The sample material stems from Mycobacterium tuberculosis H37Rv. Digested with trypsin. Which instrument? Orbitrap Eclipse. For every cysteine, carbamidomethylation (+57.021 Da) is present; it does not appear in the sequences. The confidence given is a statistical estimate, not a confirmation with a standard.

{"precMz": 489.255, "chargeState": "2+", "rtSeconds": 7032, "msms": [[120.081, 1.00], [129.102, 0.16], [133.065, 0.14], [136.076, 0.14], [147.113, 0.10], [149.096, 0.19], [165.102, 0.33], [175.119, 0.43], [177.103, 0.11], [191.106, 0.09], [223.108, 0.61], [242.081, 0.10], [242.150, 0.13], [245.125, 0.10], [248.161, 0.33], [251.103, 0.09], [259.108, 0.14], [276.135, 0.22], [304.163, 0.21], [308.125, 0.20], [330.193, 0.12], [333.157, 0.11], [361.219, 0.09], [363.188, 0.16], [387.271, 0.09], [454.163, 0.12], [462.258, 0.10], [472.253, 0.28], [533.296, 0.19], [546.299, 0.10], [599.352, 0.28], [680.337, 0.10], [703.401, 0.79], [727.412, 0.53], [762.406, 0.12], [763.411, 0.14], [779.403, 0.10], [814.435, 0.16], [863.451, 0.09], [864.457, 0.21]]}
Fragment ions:
| m/z | ion |
|---|---|
| 175.119 | y1+ +R |
| 387.271 | y3+ +VL |
| 599.352 | y5+ +PD |
| 727.412 | y7+ +GA |
| 251.103 | b2+ +SY |
| 308.125 | b3+ +G |
| 223.108 | a2+ |
| 136.076 | Y immonium |
Leading candidate: SYGAPDVLR (high)
Modified residues: none
Molecular formula: C43H68N12O14
Calculated monoisotopic mass: 976.4978 Da
Matched intensity: 27%
Backbone bonds with an ion: 5 of 8
Protein match: Conserved protein (Rv1059, O53407)
Residues: 162-170
Protein's organism: Mycobacterium tuberculosis
Stretches of unproven order: S1-Y2, P5-D6, V7-L8
Probably mixed in: FQGLAVDTK [z=2] - y1+ 147.113, y2+ 248.161, b2+ 276.135, b3+ 333.157, y3+ 363.188, y4+ 462.258, y5+ 533.296, y7+ 703.401